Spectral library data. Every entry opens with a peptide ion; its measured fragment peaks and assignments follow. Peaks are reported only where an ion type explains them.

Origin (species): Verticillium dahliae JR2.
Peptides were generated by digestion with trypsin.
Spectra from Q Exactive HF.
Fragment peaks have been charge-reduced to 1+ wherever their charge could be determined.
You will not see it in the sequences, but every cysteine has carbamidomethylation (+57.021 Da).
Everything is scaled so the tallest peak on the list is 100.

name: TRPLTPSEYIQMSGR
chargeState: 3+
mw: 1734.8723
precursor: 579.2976
moz: [136.08,157.10,158.09,167.08,175.12,183.15,185.09,199.11,211.14,215.11,215.14,217.08,232.14,241.13,242.15,249.16,258.16,277.15,296.13,302.15,312.19,314.14,319.17,333.70,346.18,377.22,440.30,450.21,468.29,477.20,541.35,551.33,560.26,561.24,569.34,648.38,691.35,735.41,753.43,837.39,854.43,864.46,882.47,983.47,1017.54,1027.52,1045.53,1070.49,1167.54]
h: [61,2,5,8,10,6,5,1,4,3,2,3,7,10,5,11,8,3,7,5,3,6,29,1,1,1,1,56,9,3,6,15,25,30,43,5,47,10,8,1,33,16,100,6,17,3,57,11,2]
assignment: ["immonium Y","int(PS-28)","y1-17","int(PS-18)","y1","int(PL-28)","int(PS)","int(TP)","int(PL)","y2-17","int(LT)","int(SE)","y2","b2-17","int(IQ)","int(YI-28)","b2","int(YI)","int(PSE-18)","y3-17","int(PLT)","int(PSE)","y3","b6^2","y6^2","b7^2","a4","y4","b4","int(PSEY)","a5","b5-18","y5-18","y5-17","b5","b6-18","y6","b7-18","b7","y7-17","y7","b8-18","b8","y8","a9","b9-18","b9","y9","y10"]
Confidence: 0.99

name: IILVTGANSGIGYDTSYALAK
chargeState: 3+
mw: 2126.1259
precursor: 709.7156
moz: [147.11,185.17,193.10,199.18,201.12,213.16,218.15,221.09,227.18,228.13,283.17,314.21,326.24,331.23,340.26,344.15,402.27,439.33,540.37,565.33,601.30,652.36,753.41,850.43,868.44,926.52,1031.51,1070.52,1071.50,1088.52,1201.60]
h: [6,9,24,58,3,3,14,5,58,3,4,3,3,13,27,4,20,4,4,9,3,15,26,4,39,4,20,3,3,100,5]
assignment: ["y1","int(LV-28)","int(GY-28)","a2","y2-17","int(LV)","y2","int(GY)","b2","int(GIG)","y5^2","y3-17","int(ILV)","y3","b3","int(TGAN)","y4","b4","b5","y5","y11^2","y6","y7","y8-18","y8","b10","y9","y10-18","y10-17","y10","y11"]
Confidence: 0.99

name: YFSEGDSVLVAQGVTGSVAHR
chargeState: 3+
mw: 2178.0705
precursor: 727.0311
moz: [169.10,171.11,175.12,185.17,186.09,187.11,189.09,199.07,200.10,201.12,213.16,217.08,235.11,257.12,283.14,300.19,311.14,312.18,359.16,380.16,383.22,389.13,398.17,482.28,626.34,647.86,826.45,826.94,867.36,883.47,934.98,980.44,994.50,998.45,1011.53,1065.56,1082.57,1181.64,1294.73]
h: [9,3,16,2,4,2,2,4,13,2,4,6,4,4,100,4,27,7,2,3,9,7,6,4,31,2,17,5,5,69,9,5,7,6,39,3,90,36,26]
assignment: ["int(SV-18)","int(VA)","y1","int(VL-28)","int(QG)","int(SV)","int(SE-28)","int(SE-18)","int(AQ)","int(VT)","int(VL)","int(SE)","int(FS)","int(AQG)","a2","int(SVL)","b2","y2","int(GDSV)","b3-18","y3","int(SEGD)","b3","y4","y6","y13^2","y8","y17^2","b8-18","y9","y19^2","b9-18","y10-17","b9","y10","y11-17","y11","y12","y13"]
Confidence: 0.99

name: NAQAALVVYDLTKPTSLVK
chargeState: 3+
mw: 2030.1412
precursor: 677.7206
moz: [143.08,147.11,157.13,158.09,169.06,171.15,172.11,173.13,185.13,185.16,186.09,199.14,200.10,201.12,213.16,215.14,230.15,246.18,256.17,271.14,284.20,297.12,314.15,355.23,368.16,378.17,383.27,384.22,385.18,392.18,399.22,439.19,493.23,498.29,551.32,626.39,632.86,644.40,731.93,772.49,873.54,986.63,1101.65,1264.71,1363.78,1462.85,1575.94,1646.96,1718.00]
h: [4,31,18,76,6,11,5,11,21,14,38,10,30,5,18,27,5,13,45,26,24,22,59,32,5,14,5,6,14,4,5,6,4,6,6,15,27,91,17,20,44,22,60,87,100,22,21,25,21]
assignment: ["int(AA)","y1","int(AL-28)","a2","b2-17","int(VV-28)","int(AQ-28)","int(SL-28)","int(AL)","int(LV-28)","b2","int(VV)","int(AQ)","int(SL)","int(LV)","y4-17^2","int(TK)","y2","int(AAL)","int(AQA)","int(ALV)","b3-17","b3","int(AALV)","b4-17","int(VYD)","int(ALVV)","int(QAAL)","b4","int(YDL)","int(PTSL)","b5-17","int(YDLT)","int(PTSLV)","y10^2","y6-18","y11^2","y6","y13^2","y7","y8","y9","y10","y11","y12","y13","y14","y15","y16"]
Confidence: 0.99